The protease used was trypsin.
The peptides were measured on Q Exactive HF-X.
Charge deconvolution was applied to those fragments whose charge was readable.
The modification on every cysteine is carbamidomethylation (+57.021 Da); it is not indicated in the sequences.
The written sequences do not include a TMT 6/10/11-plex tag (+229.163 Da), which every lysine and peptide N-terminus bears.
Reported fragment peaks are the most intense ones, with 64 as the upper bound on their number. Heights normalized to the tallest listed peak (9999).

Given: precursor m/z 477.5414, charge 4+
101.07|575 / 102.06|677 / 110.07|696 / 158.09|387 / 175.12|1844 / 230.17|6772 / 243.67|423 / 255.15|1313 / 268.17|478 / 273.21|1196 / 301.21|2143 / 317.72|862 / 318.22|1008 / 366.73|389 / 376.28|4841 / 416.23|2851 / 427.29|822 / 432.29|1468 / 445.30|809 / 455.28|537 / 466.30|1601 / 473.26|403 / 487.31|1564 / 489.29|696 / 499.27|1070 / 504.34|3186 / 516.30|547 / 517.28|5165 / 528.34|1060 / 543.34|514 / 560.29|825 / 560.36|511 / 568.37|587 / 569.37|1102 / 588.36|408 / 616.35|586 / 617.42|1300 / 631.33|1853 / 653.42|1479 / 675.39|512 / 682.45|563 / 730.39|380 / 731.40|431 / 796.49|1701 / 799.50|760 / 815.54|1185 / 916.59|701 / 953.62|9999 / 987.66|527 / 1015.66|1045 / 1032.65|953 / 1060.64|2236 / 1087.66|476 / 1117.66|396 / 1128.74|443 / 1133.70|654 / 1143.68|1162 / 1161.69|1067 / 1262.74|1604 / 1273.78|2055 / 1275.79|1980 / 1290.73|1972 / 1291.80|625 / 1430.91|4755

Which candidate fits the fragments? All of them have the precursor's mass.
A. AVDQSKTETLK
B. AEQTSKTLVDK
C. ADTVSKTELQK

C, which is ADTVSKTELQK.

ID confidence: high, 99%
Peak labels:
| m/z | ion |
|---|---|
| 101.07 | Q immonium |
| 102.06 | E immonium |
| 230.17 | tag ion |
| 273.21 | a1 |
| 301.21 | b1 |
| 376.28 | y1 |
| 416.23 | b2 |
| 487.31 | y2-NH3 |
| 489.29 | a3 |
| 499.27 | b3-H2O |
| 504.34 | y2 |
| 517.28 | b3 |
| 588.36 | a4 |
| 616.35 | b4 |
| 617.42 | y3 |
| 675.39 | internal SKTE |
| 1032.65 | a6 |
| 1060.64 | b6 |
| 1133.70 | a7 |
| 1143.68 | b7-H2O |
| 1161.69 | b7 |
| 1262.74 | a8 |
| 1273.78 | y7-H2O |
| 1290.73 | b8 |
| 1291.80 | y7 |